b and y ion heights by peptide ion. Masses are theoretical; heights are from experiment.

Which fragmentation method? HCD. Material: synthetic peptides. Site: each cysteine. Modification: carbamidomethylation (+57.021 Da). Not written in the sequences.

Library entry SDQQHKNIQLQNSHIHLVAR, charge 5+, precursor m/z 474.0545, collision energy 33
175.119 32 y1
203.066 21 b2
229.658 2 y4²⁺
246.156 32 y2
298.187 17 y5²⁺
311.519 2 y8³⁺
331.125 6 b3
345.224 49 y3
354.729 8 y6²⁺
419.694 11 b7²⁺
423.259 28 y7²⁺
458.309 50 y4
466.775 19 y8²⁺
476.236 13 b8²⁺
523.796 32 y9²⁺
540.265 16 b9²⁺
587.826 8 y10²⁺
595.367 100 y5
596.242 4 b5
596.807 7 b10²⁺
644.368 19 y11²⁺
708.452 40 y6
724.337 5 b6
829.903 3 b14²⁺
838.380 2 b7
845.510 8 y7
932.542 5 y8
951.464 2 b8
1046.585 5 y9
1174.644 1 y10

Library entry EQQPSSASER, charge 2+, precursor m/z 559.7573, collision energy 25
175.119 3 y1
258.108 9 b2
367.177 15 y7²⁺
386.167 10 b3
391.194 9 y3
431.207 7 y8²⁺
462.231 5 y4
549.263 7 y5
636.295 6 y6
733.348 100 y7
861.406 19 y8

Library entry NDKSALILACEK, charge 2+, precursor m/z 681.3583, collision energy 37
147.113 23 y1
230.077 19 b2
276.155 27 y2
315.166 2 b6²⁺
358.172 12 b3
371.708 1 b7²⁺
428.250 2 b8²⁺
436.186 100 y3
445.204 21 b4
507.223 100 y4
516.241 13 b5
566.823 11 y10²⁺
620.307 89 y5
624.337 3 y11²⁺
629.325 20 b6
733.391 55 y6
742.409 20 b7
846.475 36 y7
855.493 4 b8
917.512 42 y8
926.531 3 b9
1004.544 71 y9
1132.639 7 y10
1247.666 1 y11

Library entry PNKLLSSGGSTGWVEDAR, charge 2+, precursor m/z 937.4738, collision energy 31
175.119 38 y1
212.103 39 b2
246.156 69 y2
340.198 42 b3
453.282 54 b4
490.226 11 y4
566.366 21 b5
711.336 11 y14²⁺
832.395 21 y7
1134.517 32 y11
1221.549 48 y12
1308.582 100 y13
1421.666 74 y14
1534.750 31 y15

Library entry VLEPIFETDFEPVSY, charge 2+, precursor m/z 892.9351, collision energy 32
182.081 55 y1
213.160 29 b2
269.113 100 y2
342.202 17 b3
368.182 8 y3
439.255 6 b4
465.234 75 y4
552.339 12 b5
594.277 4 y5
699.408 15 b6
828.450 14 b7
929.498 3 b8
1044.525 10 b9
1191.593 12 b10
1320.636 16 b11

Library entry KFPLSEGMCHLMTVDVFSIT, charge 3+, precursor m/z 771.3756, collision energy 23
120.066 7 y1
233.150 20 y2
276.171 5 b2
320.182 4 y3
467.250 3 y4
594.270 1 b10²⁺
650.812 3 b11²⁺
716.333 9 b12²⁺
766.857 9 b13²⁺
816.391 14 b14²⁺
873.904 92 b15²⁺
923.438 100 b16²⁺
996.973 30 b17²⁺
1040.489 51 b18²⁺
1097.031 2 b19²⁺

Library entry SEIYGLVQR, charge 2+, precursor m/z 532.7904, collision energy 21
175.119 4 y1
217.082 68 b2
303.178 8 y2
330.166 48 b3
368.211 3 y6²⁺
402.246 15 y3
424.753 31 y7²⁺
489.274 1 y8²⁺
493.229 11 b4
515.330 9 y4
550.251 4 b5
572.352 70 y5
663.335 5 b6
735.415 100 y6
762.403 2 b7
848.499 49 y7
890.462 1 b8

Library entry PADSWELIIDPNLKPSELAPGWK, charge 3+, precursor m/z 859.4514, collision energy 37
147.113 9 y1
169.097 19 b2
284.124 36 b3
333.192 16 y2
371.156 18 b4
390.214 10 y3
487.266 100 y4
492.761 4 y9²⁺
557.235 7 b5
558.303 17 y5
671.388 6 y6
686.278 19 b6
718.898 13 y13²⁺
799.362 24 b7
887.462 5 y8
912.446 9 b8
984.515 60 y9
1112.610 12 y10
1225.694 6 y11
1436.790 12 y13

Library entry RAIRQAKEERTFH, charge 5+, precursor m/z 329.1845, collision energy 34
156.077 100 y1
202.600 1 y3²⁺
228.146 18 b2
249.169 98 b4²⁺
280.651 4 y4²⁺
303.145 9 y2
313.198 40 b5²⁺
318.526 2 b8³⁺
339.842 1 y8³⁺
341.230 17 b3
345.172 10 y5²⁺
348.717 16 b6²⁺
361.540 1 b9³⁺
404.193 3 y3
409.693 8 y6²⁺
412.764 5 b7²⁺
413.574 1 b10³⁺
434.562 1 y10³⁺
473.741 1 y7²⁺
477.286 1 b8²⁺
497.331 7 b4
509.259 1 y8²⁺
541.807 1 b9²⁺
560.294 2 y4
573.289 1 y9²⁺
625.389 1 b5
689.337 2 y5
696.426 1 b6
818.379 2 y6
946.474 1 y7

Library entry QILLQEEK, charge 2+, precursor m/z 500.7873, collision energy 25
147.113 11 y1
242.150 26 b2
276.155 18 y2
323.674 7 y5²⁺
355.234 9 b3
380.216 34 y6²⁺
405.198 23 y3
436.758 1 y7²⁺
468.318 3 b4
533.257 75 y4
596.377 1 b5
646.341 77 y5
725.419 1 b6
759.425 100 y6
854.462 1 b7
872.509 6 y7